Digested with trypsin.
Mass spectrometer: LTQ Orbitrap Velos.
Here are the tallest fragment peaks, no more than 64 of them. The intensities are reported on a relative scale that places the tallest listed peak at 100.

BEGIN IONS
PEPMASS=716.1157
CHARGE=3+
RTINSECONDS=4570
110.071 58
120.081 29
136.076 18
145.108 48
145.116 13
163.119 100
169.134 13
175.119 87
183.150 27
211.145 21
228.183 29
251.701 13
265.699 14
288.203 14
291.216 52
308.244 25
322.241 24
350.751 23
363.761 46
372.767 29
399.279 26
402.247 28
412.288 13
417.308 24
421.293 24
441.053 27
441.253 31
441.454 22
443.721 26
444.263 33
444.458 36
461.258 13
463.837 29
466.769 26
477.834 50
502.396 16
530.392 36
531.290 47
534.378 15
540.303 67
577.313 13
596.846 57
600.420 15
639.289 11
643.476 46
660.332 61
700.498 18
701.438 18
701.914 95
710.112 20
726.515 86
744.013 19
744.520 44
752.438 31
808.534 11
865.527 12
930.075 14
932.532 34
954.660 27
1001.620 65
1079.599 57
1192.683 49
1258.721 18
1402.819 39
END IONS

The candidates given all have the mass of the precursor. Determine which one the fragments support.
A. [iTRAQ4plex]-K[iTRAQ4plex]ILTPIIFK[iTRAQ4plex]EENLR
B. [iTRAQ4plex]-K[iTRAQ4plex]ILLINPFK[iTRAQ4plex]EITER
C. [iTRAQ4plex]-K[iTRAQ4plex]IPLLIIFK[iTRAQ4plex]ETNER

A
b and y ions that find a matching peak: 29 for A, 8 for B and 5 for C.

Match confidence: 99%
Fragment annotation: imm(F) = 120.081; intact tag = 145.108; y1 = 175.119; internal PI-CO = 183.150; internal PI = 211.145; b2++ = 265.699; y2 = 288.203; b3++ = 322.241; b4-H2O++ = 363.761; b4++ = 372.767; y3 = 402.247; b5-H2O++ = 412.288; b1 = 417.308; b5++ = 421.293; y6++ = 466.769; b6++ = 477.834; a2 = 502.396; b2 = 530.392; y4 = 531.290; b7++ = 534.378; y7++ = 540.303; y8++ = 596.846; b3 = 643.476; y5 = 660.332; y10++ = 701.914; parent-H2O+++ = 710.112; b4-H2O = 726.515; b9++ = 744.013; b4 = 744.520; y11++ = 752.438; b10++ = 808.534; y13++ = 865.527; b12++ = 930.075; y6 = 932.532; b6 = 954.660; y7 = 1079.599; y8 = 1192.683; y10 = 1402.819